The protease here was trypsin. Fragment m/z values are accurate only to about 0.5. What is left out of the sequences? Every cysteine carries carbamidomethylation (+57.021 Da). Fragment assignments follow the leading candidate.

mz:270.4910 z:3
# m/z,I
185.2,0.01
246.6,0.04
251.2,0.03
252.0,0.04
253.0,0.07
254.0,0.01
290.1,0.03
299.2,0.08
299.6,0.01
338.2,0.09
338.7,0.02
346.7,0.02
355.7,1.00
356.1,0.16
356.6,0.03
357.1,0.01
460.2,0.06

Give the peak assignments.
290.1 → y2+ +DR
460.2 → y4+ +GL
299.2 → y5++ +H
355.7 → y6++ +L

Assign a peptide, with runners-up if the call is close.
1) VLHGLDR - 0.95

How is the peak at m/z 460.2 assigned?
The peak at m/z 460.2 is y4+: the last 4 residues (GLDR), charge 1+.

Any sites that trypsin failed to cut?
Zero.

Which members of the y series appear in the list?
y2, y4, y5 and y6.